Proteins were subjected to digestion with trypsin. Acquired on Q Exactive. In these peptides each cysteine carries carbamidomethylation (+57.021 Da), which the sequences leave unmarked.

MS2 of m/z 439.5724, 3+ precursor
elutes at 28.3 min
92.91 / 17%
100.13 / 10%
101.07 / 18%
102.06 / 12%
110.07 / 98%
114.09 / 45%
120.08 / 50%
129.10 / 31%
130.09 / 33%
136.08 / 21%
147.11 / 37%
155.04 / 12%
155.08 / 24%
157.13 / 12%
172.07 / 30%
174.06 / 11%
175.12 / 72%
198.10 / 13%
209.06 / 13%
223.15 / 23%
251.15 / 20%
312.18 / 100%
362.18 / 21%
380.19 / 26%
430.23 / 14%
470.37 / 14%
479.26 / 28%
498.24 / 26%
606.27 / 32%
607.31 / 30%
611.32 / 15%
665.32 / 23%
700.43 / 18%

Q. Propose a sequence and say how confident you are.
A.
1. HIEVQVLADHR, 99%

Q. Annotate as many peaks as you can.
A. 101.07 = immonium Q, 102.06 = immonium E, 110.07 = immonium H, 175.12 = y1, 223.15 = a2, 251.15 = b2, 312.18 = y2, 362.18 = b3-H2O, 380.19 = b3, 479.26 = b4, 498.24 = y4, 611.32 = y5

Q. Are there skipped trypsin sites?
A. There are none.

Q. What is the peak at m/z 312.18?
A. The signal at m/z 312.18 corresponds to y2, namely the last 2 residues (HR), charge 1+.

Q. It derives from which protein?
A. Biotin carboxylase (accC, A0A0K2GCB2), residues 208 to 218.